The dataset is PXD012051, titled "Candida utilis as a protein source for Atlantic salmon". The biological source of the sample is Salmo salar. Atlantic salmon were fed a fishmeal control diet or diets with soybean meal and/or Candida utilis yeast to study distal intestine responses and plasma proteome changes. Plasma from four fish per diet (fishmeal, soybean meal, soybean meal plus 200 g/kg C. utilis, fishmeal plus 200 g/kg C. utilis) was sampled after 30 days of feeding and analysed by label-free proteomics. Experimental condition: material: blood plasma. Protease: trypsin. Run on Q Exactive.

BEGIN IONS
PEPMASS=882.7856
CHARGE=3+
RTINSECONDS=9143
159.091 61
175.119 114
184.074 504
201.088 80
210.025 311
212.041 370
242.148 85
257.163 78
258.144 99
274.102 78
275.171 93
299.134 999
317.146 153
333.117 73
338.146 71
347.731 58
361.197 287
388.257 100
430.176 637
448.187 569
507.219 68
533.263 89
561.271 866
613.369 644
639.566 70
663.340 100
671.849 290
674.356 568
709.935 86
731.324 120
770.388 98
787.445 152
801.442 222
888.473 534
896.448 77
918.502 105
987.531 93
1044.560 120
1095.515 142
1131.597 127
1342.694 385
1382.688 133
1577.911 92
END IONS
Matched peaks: 242.15 -> internal QI; 257.16 -> y2-H2O; 258.14 -> y2-NH3; 274.10 -> internal TDG; 275.17 -> y2; 299.13 -> b3-H2O; 317.15 -> b3; 388.26 -> y3; 430.18 -> b4-H2O; 448.19 -> b4; 561.27 -> b5; 613.37 -> y5; 663.34 -> y13-NH3 2+; 671.85 -> y13 2+; 674.36 -> b6; 787.45 -> b7; 801.44 -> y7; 888.47 -> y8; 987.53 -> y9; 1044.56 -> y10; 1131.60 -> y11; 1342.69 -> y13
Sequence: [Carbamyl]-SVSMIILLTDGMPNSGVSSTPQIQK
How sure: 90%
PTMs: carbamylation on the N-terminus
Theoretical neutral mass: 2645.3404 Da
Intensity explained: 70%
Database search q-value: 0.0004
From protein: Inter-alpha-trypsin inhibitor heavy chain H3 (LOC106565822, A0A1S3LD30)
Position in protein: 396-420
Taxon: Salmo salar
Observed mass: 2645.335 Da